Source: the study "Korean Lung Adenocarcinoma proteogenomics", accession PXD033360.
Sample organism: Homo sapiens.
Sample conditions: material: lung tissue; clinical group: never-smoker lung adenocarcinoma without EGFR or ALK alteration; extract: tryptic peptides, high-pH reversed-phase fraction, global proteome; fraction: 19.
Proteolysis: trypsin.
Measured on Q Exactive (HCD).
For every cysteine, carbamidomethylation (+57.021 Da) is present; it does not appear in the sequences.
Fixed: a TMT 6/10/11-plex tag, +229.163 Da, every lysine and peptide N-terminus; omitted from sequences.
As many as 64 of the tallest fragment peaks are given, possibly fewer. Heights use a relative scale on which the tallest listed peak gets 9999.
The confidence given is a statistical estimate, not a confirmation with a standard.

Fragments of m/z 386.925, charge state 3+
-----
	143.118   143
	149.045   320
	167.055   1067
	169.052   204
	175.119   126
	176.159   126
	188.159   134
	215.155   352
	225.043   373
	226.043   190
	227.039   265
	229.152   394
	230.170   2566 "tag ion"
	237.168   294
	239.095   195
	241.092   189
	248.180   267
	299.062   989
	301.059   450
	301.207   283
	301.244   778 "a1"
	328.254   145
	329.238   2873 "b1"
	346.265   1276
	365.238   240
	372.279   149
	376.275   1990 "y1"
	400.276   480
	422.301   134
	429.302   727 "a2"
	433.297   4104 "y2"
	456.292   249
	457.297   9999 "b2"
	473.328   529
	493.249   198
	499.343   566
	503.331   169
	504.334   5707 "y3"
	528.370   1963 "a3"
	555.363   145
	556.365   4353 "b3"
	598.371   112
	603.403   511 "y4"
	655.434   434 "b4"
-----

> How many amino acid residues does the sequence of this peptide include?
7 residues.

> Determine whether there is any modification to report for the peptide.
No, none.

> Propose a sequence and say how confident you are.
VQVVAGK - almost certain

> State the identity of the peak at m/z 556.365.
m/z 556.365, ion b3, the first 3 residues (VQV), charge 1+.

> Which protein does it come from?
Kininogen-1 (KNG1, P01042), residues 309 to 315.

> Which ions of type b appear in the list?
b1, b2, b3 and b4.

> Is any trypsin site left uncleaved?
No site was missed.